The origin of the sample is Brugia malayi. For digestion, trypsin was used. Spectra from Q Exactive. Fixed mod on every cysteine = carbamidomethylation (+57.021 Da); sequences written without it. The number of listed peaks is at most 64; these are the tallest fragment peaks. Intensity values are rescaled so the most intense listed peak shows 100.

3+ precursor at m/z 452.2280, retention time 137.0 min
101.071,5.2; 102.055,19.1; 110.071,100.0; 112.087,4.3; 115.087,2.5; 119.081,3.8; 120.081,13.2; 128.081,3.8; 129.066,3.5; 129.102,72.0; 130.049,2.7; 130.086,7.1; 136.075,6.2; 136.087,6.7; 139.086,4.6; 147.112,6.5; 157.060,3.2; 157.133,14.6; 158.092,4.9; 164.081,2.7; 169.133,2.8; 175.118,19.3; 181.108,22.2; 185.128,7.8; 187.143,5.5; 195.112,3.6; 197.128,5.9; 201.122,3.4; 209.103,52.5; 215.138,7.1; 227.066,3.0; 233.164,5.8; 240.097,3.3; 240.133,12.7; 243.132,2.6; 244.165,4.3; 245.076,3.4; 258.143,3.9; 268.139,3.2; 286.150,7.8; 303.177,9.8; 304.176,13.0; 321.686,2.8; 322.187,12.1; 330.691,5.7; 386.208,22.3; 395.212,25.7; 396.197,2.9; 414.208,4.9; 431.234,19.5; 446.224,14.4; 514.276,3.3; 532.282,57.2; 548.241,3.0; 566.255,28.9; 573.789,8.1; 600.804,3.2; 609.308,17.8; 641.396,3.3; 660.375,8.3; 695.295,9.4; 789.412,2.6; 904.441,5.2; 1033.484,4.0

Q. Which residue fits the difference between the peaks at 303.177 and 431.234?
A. Here the gap is 128.057, a match for glutamine (Q) with its residue mass of 128.059.

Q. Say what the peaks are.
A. Imm-Q (101.071); Imm-E (102.055); Imm-H (110.071); Imm-R-NH3 (112.087); int(AI-CO) (157.133); y1-NH3 (158.092); y1 (175.118); a2 (181.108); int(AI) (185.128); b2 (209.103); int(IE-CO) (215.138); int(ED-H2O) (227.066); int(EK-H2O) (240.133); int(IE) (243.132); int(ED) (245.076); int(EK) (258.143); y2-NH3 (286.150); y2 (303.177); b3-H2O (304.176); y5-H2O++ (321.686); b3 (322.187); y5++ (330.691); y6-H2O++ (386.208); y6++ (395.212); y3-NH3 (414.208); y3 (431.234); p-H2O+++ (446.224); y4-H2O (514.276); y4 (532.282); b5-H2O (548.241); b5 (566.255); y9++ (573.789); y10++ (609.308); y5 (660.375); b6 (695.295); y6 (789.412); y7 (904.441); y8 (1033.484)

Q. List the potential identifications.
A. HAIEDEKTQQR
P(correct): 0.99

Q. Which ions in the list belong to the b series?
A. b2, b3, b5 and b6.

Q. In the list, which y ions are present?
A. y1, y2, y3, y4, y5, y6, y7, y8, y9 and y10.

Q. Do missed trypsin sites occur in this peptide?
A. 1, located after K7.